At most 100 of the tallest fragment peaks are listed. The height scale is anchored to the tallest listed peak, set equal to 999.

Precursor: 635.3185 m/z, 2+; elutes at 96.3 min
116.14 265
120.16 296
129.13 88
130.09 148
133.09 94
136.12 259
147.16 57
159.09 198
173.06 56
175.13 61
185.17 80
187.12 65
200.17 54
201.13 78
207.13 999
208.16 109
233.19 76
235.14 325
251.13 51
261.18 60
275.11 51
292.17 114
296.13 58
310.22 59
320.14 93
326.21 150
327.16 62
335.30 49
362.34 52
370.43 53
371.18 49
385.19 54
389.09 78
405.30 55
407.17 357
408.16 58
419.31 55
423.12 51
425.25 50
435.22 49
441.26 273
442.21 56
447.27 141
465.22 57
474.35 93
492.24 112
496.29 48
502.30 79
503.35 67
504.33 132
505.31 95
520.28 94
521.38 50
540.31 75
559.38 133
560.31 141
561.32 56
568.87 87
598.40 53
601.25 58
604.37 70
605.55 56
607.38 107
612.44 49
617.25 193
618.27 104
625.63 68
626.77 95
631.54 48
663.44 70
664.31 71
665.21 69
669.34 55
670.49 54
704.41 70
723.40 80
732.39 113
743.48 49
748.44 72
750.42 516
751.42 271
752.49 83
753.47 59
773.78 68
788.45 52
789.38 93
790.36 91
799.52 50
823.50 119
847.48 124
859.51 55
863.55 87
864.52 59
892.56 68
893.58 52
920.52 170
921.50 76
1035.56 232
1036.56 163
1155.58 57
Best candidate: SFGDIPLVHGMP [near certain, 99%]
Mods: none | Calculated monoisotopic mass: 1268.6223 Da | Measured neutral mass: 1268.622 Da | Cleavage: one end was not made by the enzyme
Marked peaks: 116.14 = y1 | 120.16 = Imm-F | 207.13 = a2 | 235.14 = b2 | 292.17 = b3 | 389.09 = b4-18 | 407.17 = b4 | 408.16 = b4 M+1 | 441.26 = y4 | 442.21 = y4 M+1 | 492.24 = a5 | 502.30 = b5-18 | 520.28 = b5 | 540.31 = y5 | 617.25 = b6 | 618.27 = b6 M+1 | 732.39 = y7-18 | 750.42 = y7 | 751.42 = y7 M+1 | 863.55 = y8 | 864.52 = y8 M+1 | 1035.56 = y10 | 1036.56 = y10 M+1

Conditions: Protease: trypsin. Instrument used: Orbitrap Fusion. Fragmentation used: HCD. The fragment scans are low resolution (about ±0.5 m/z).